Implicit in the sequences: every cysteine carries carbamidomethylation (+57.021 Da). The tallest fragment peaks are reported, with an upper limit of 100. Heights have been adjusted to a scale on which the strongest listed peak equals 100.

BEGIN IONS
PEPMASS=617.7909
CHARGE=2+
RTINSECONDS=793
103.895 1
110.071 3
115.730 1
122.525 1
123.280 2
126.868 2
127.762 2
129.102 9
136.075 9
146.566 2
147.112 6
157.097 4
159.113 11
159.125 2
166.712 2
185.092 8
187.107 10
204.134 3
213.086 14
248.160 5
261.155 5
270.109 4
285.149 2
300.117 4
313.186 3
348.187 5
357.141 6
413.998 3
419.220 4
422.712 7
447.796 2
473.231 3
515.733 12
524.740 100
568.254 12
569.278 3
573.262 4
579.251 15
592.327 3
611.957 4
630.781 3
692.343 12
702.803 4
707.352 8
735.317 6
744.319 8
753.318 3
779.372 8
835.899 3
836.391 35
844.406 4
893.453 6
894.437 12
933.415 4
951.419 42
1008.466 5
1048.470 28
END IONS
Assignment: VSPDGSLCASGGK (0.99)
Mods: only the fixed ones
Molecular formula: C49H83N15O20S
Theoretical neutral mass: 1233.5660 Da
Precursor mass error: +1.0 ppm
Share of listed intensity explained: 74%
Backbone bonds with an ion: 12 of 12
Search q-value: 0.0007
Taxon: Homo sapiens
Observed mass: 1233.567 Da
Labelled peaks: y11++ (524.740); y10 (951.419); y9 (836.391); y11 (1048.470); y6 (579.251); int PD (213.086); y12++ (568.254); y7 (692.343); y11-H2O++ (515.733); a2 (159.113); b2 (187.107); y1-H2O (129.102); int SP (185.092); y8 (779.372); y1 (147.112); int SPDG (357.141); y4 (348.187); y3 (261.155); y10-H2O (933.415); y5 (419.220); int PDG (270.109); int SPD (300.117); int SP-CO (157.097); y2 (204.134)

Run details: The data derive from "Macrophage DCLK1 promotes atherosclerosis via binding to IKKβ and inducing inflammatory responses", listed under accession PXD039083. Sample from Homo sapiens. Sample conditions: strain: HEK293T; material: cell lysate immunoprecipitate; genotype: Flag-DCLK1 overexpression; extract: co-immunoprecipitation. Protein digestion was performed with trypsin. Recorded with HCD fragmentation (instrument: Q Exactive Plus).